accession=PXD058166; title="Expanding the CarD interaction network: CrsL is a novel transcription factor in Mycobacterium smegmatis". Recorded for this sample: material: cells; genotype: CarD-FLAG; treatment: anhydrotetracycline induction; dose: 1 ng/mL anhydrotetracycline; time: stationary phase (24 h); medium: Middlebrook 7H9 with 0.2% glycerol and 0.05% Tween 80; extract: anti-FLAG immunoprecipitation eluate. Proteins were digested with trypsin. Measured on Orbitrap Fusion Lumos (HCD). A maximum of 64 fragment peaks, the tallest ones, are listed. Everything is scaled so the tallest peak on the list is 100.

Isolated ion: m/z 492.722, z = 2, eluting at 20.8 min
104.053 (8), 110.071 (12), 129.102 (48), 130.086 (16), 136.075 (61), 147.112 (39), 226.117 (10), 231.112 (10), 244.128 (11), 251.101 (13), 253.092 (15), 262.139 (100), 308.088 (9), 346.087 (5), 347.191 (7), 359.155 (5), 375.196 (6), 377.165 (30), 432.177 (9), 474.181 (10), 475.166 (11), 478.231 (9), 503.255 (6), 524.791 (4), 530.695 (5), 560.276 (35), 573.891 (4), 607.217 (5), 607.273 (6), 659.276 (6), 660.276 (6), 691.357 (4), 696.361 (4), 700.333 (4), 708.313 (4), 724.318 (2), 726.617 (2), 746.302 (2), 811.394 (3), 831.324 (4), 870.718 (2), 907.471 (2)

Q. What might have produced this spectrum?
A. EFTEMAEK - very strong, 99%

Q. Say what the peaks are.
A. 104.05: M immonium; 129.10: y1-H2O; 130.09: y1-NH3; 147.11: y1; 347.19: y3; 478.23: y4; 607.27: y5

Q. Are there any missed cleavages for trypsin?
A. No missed cleavages.